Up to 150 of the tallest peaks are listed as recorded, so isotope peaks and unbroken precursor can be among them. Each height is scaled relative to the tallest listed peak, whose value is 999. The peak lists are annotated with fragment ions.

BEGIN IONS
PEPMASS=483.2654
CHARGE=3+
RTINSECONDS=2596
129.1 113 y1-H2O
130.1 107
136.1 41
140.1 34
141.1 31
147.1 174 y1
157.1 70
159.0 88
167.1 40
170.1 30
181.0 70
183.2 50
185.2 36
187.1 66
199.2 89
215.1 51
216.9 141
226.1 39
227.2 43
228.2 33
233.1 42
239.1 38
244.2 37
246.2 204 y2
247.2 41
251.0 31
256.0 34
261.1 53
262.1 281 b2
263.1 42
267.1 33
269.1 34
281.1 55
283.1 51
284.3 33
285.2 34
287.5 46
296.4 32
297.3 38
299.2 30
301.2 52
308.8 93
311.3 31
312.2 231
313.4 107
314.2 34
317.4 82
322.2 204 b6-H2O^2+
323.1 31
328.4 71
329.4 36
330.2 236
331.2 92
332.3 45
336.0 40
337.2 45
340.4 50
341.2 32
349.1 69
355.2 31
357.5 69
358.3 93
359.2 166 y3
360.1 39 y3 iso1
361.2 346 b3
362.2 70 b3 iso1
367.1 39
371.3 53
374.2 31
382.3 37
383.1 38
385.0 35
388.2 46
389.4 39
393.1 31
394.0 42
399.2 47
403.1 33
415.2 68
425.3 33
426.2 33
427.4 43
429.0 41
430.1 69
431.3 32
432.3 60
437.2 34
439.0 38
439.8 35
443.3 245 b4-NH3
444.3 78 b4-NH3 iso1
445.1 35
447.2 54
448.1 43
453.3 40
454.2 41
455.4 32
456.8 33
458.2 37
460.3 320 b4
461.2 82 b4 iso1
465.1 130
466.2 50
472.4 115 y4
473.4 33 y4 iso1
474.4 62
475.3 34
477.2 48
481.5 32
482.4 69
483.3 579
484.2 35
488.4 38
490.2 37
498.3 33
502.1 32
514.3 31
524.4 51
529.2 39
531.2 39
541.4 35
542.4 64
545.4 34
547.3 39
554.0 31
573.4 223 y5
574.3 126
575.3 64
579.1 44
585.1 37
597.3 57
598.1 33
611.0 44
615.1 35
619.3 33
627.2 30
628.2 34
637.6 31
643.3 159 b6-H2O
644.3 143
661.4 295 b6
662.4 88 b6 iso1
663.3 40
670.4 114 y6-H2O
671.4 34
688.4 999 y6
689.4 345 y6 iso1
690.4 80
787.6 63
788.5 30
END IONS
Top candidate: NM(ox)VVNSVDTLLVK
Confidence: confident, 99%
Also possible: none found
Mods: oxidation on M2; Monoisotopic mass: 1446.7752 Da; Precursor mass error: -0.6 ppm; Share of listed intensity explained: 40%; Backbone bonds with an ion: 10 of 12; Protein match: Aldehyde-alcohol dehydrogenase (Ccel_3198, B8I0G2); Location: 5-17; Protein's organism: Ruminiclostridium cellulolyticum; Observed mass: 1446.774 Da; Order taken from the database: N1-M2, N5-S6

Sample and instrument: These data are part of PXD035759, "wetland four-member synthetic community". Sample details: organism: Ruminiclostridium cellulolyticum + Desulfovibrio vulgaris + Methanospirillum hungatei + Methanosaeta concilii; strain: H10 + Hildenborough + JF-1 + GP6; material: cells (quad-culture cell pellet); medium: modified VM medium with 10 g/L cellulose. Proteolytic enzyme: trypsin. Tandem mass spectra were obtained on LTQ Orbitrap Elite by means of HCD fragmentation. The fragment scans are low resolution (about ±0.5 m/z).